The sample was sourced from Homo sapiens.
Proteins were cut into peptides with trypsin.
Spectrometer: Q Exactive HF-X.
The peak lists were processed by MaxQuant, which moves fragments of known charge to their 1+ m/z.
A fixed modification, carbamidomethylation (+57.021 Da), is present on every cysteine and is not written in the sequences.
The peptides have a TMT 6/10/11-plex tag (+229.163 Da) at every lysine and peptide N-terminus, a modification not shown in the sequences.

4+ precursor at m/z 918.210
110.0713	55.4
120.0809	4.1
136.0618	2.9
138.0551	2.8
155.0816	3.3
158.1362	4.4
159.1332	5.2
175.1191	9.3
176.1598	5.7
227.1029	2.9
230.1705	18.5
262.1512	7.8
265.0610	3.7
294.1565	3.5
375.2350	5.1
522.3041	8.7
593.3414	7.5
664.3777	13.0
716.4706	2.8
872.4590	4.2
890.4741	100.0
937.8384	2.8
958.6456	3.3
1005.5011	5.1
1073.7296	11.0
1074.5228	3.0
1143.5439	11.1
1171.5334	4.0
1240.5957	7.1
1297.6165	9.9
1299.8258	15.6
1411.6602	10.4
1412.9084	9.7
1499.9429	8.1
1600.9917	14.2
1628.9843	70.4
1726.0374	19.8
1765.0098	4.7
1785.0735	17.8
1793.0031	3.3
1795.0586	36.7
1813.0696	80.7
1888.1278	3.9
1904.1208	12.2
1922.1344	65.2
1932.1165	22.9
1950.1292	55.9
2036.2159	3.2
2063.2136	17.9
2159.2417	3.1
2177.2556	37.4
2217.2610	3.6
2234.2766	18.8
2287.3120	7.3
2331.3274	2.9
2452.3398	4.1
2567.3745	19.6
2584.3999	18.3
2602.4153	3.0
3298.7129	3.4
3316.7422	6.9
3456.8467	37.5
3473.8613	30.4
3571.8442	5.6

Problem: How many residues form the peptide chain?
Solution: 26 residues.

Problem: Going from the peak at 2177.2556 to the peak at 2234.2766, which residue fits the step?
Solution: gap=57.0210; residue=glycine (G); residue mass=57.0215

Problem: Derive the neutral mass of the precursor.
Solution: 3668.811 Da, i.e. (m/z − 1.00728) × 4.

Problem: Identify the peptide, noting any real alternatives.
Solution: KEKPELSEPSHLNGPS[Phospho]S[Phospho]DPEAAFLSR (prob. 99%)

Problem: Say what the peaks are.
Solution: imm. H (110.0713) | imm. F (120.0809) | int. GP (155.0816) | y1 (175.1191) | int. PE (227.1029) | whole tag (230.1705) | y2 (262.1512) | int. PS[Phospho] (265.0610) | y3 (375.2350) | y4 (522.3041) | y5 (593.3414) | y6 (664.3777) | b2 (716.4706) | y8-H2O (872.4590) | y8 (890.4741) | y9 (1005.5011) | b3 (1073.7296) | y10-H3PO4 (1074.5228) | b5 (1299.8258) | b6 (1412.9084) | b7 (1499.9429) | a8 (1600.9917) | b8 (1628.9843) | b9 (1726.0374) | a10 (1785.0735) | b10-H2O (1795.0586) | b10 (1813.0696) | a11 (1922.1344) | b11-H2O (1932.1165) | b11 (1950.1292) | b12 (2063.2136) | b13-H2O (2159.2417) | b13 (2177.2556) | b14-NH3 (2217.2610) | b14 (2234.2766) | b15 (2331.3274)

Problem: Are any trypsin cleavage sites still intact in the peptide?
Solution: The enzyme failed to cut after K1, giving a count of 1.

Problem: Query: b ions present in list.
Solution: b2, b3, b5, b6, b7, b8, b9, b10, b11, b12, b13, b14 and b15.